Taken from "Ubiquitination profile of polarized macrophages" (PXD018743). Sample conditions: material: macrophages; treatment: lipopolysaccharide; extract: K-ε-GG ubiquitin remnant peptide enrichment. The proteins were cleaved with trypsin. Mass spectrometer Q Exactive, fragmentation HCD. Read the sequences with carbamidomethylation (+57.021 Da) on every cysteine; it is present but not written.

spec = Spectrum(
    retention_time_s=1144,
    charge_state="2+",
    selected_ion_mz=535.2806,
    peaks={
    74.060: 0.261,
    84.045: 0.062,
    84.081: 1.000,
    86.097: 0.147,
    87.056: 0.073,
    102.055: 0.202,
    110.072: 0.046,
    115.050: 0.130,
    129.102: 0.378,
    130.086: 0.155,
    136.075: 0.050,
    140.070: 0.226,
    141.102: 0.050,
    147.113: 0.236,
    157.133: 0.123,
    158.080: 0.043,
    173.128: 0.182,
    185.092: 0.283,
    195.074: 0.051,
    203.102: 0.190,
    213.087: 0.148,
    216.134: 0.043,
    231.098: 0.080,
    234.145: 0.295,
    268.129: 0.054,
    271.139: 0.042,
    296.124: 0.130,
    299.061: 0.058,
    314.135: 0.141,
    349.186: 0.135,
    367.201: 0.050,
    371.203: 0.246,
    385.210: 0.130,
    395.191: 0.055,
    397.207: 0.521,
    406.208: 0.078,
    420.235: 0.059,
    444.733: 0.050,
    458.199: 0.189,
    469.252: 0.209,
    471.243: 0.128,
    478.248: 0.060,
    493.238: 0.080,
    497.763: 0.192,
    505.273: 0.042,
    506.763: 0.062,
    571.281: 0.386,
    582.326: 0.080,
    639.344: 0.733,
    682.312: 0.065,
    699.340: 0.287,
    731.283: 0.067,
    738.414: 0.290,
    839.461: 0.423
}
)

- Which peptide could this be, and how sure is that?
  ETTVK[GG]YSK
Est. probability: 0.99
Not ruled out: none in contention

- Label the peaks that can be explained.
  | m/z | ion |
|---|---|
| 74.060 | imm(T) |
| 84.045 | imm(E-H2O) |
| 84.081 | imm(K-NH3) |
| 102.055 | a1 |
| 129.102 | y1-H2O |
| 130.086 | y1-NH3 |
| 136.075 | imm(Y) |
| 147.113 | y1 |
| 203.102 | a2 |
| 213.087 | b2-H2O |
| 216.134 | y2-H2O |
| 231.098 | b2 |
| 234.145 | y2 |
| 314.135 | b3-H2O |
| 397.207 | y3 |
| 420.235 | y6 2+ |
| 493.238 | int. K[GG]YS |
| 505.273 | int. VK[GG]Y |
| 639.344 | y4 |
| 738.414 | y5 |
| 839.461 | y6 |